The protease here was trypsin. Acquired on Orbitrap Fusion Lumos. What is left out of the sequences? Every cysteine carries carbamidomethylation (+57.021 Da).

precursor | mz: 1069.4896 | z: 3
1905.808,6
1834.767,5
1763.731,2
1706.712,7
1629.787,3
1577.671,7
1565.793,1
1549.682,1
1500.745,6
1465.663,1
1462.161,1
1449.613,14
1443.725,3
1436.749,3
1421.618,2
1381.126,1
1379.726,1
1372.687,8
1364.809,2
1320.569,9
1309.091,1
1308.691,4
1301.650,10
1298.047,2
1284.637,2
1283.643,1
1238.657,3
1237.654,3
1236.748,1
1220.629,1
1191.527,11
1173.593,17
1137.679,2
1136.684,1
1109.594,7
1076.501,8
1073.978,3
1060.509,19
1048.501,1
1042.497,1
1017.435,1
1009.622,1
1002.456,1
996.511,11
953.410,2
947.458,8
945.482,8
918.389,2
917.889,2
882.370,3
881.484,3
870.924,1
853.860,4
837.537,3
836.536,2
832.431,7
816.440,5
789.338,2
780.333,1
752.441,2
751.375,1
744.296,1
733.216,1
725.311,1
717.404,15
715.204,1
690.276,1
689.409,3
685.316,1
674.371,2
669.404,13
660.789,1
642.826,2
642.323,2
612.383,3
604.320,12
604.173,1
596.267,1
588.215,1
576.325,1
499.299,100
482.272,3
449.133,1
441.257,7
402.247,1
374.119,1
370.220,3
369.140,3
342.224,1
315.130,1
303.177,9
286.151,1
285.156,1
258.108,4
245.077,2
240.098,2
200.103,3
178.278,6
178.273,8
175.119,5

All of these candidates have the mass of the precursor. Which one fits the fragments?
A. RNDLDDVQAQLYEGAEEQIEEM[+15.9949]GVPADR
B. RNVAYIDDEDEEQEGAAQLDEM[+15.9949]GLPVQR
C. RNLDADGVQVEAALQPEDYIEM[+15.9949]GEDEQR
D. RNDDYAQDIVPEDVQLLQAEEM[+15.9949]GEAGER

Answer: B

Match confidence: 0.99
What each peak is:
y1 175.119
int AQ 200.103
int EQ-18 240.098
int DE 245.077
int EQ 258.108
int NVA 285.156
y2-17 286.151
y2 303.177
int QEG 315.130
a3 342.224
b3 370.220
int EDE 374.119
y3 402.247
b4 441.257
int DEM[+15.9949]G 449.133
y4-17 482.272
y4 499.299
a5 576.325
b10^2 596.267
b5 604.320
y5 612.383
y11-18^2 642.323
y11-18^2 13C 642.826
b11^2 660.789
y6 669.404
a6 689.409
b6 717.404
b12^2 725.311
y7-64 752.441
b13-18^2 780.333
b13^2 789.338
y7 816.440
b7 832.431
b14^2 853.860
y8-64 881.484
b15^2 882.370
b16^2 917.889
b16^2 13C 918.389
y8 945.482
b8 947.458
b17^2 953.410
y9-64 996.511
b18^2 1017.435
y9-18 1042.497
a9 1048.501
y9 1060.509
b19^2 1073.978
b9 1076.501
y10-64 1109.594
y10 1173.593
b10 1191.527
y11-64 1237.654
y11-64 13C 1238.657
y11-18 1283.643
y11-18 13C 1284.637
b23^2 1298.047
y11 1301.650
y12-64 1308.691
b11 1320.569
y12 1372.687
y13-64 1379.726
a12 1421.618
y14-64 1436.749
y13 1443.725
b12 1449.613
y14 1500.745
a13 1549.682
y15-64 1565.793
b13 1577.671
y15 1629.787
b14 1706.712
b15 1763.731
b16 1834.767
b17 1905.808